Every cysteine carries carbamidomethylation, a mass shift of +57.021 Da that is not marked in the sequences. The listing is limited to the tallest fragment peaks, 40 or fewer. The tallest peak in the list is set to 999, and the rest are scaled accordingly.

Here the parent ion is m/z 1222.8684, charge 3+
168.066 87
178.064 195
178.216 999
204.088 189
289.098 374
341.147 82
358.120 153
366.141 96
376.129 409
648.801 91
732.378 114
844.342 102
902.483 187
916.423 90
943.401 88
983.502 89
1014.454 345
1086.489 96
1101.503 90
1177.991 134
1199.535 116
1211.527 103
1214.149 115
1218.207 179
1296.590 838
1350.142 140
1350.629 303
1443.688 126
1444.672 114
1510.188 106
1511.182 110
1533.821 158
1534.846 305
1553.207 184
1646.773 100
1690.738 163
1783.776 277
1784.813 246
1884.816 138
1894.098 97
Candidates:
#1 CQSWSSMTPHWHEKTPENFPNAGLTMNYCR, 90%
Modified residues: only the fixed ones | Elemental formula: C158H228N46O48S4 | Calculated mass: 3665.5697 Da | Intensity explained: 41% | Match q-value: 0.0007 | Protein match: Plasminogen (PLG, P12545) | Location: 398-427 | Protein's organism: Macaca mulatta | Observed mass: 3665.583 Da
Fragment matches:
844.342  y6+
1014.454  y8+
1199.535  y10+
1296.590  y11+
648.801  y11++
1783.776  y15+
1884.816  y16+
1350.142  y22++
1553.207  y26++
289.098  b2+
376.129  b3+
358.120  b3-H2O+
341.147  int PEN

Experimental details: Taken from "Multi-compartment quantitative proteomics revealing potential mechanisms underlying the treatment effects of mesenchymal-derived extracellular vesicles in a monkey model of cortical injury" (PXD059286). Source organism: Macaca mulatta. Sample conditions: material: depleted plasma; health: cortical injury of primary motor cortex; time: 14 days after injury (before second infusion). Proteins were proteolysed with trypsin. Fragmentation by HCD; spectra measured on Orbitrap Fusion Lumos.